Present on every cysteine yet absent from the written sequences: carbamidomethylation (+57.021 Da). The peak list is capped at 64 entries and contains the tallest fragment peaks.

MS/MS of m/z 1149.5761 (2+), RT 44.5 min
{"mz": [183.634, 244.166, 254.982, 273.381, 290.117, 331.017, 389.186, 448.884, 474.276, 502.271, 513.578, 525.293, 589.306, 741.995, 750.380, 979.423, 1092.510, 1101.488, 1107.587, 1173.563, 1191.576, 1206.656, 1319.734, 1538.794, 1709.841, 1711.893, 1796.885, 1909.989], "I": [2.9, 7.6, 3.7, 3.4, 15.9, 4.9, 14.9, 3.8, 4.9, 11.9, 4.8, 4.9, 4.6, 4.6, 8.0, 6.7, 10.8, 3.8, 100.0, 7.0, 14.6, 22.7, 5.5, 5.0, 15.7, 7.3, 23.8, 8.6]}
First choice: AAM[Oxidation]VLSGDW[Dioxidation]LVPFLNQTYPK - tentative
Peak assignments:
- y2, 244.17
- b3, 290.12
- b4, 389.19
- a5, 474.28
- b5, 502.27
- b6, 589.31
- y6, 750.38
- b9, 979.42
- b10, 1092.51
- y9, 1107.59
- b11-H2O, 1173.56
- b11, 1191.58
- y10, 1206.66
- y11, 1319.73
- y15, 1796.89
- y16, 1909.99

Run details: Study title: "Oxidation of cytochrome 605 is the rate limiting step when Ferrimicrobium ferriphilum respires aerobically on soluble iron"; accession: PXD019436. Origin (species): Ferrimicrobium acidiphilum DSM 19497. Sample conditions: strain: DSM 19497; material: cells. The protein sample was treated with trypsin for digestion. Fragment spectra were generated by HCD and measured on Orbitrap Fusion.